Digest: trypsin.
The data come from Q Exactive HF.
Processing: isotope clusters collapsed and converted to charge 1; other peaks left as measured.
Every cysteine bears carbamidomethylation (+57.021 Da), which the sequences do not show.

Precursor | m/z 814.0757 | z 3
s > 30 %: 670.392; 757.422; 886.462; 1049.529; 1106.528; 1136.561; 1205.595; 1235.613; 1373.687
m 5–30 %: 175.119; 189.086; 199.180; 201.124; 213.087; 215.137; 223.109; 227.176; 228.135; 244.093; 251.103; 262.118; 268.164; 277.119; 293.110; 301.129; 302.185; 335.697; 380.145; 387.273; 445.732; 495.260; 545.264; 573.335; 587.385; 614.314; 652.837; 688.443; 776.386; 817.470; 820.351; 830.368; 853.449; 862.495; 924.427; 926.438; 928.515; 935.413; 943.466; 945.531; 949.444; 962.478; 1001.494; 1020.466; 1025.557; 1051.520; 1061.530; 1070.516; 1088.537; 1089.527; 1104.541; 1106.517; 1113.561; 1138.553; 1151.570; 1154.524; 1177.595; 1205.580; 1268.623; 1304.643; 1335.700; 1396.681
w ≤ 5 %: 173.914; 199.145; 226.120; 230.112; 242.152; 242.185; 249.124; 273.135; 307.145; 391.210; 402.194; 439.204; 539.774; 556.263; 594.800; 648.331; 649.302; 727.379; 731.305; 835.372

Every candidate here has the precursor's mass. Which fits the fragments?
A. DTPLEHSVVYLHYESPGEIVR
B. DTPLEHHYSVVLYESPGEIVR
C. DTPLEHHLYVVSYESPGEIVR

Answer: C
How many b and y ions does each candidate match? 9 for A, 10 for B and 15 for C.

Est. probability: 99%
Interpreted peaks: 175.119 -> y1, 189.086 -> a2, 199.145 -> internal VV, 223.109 -> internal SY-28, 251.103 -> internal SY, 335.697 -> y6(2+), 380.145 -> internal SYE, 387.273 -> y3, 556.263 -> b5, 573.335 -> y5, 652.837 -> b11(2+), 670.392 -> y6, 757.422 -> y7, 886.462 -> y8, 943.466 -> b8, 1049.529 -> y9, 1106.528 -> b9, 1136.561 -> y10, 1177.595 -> a10, 1205.595 -> b10, 1235.613 -> y11, 1373.687 -> b12-18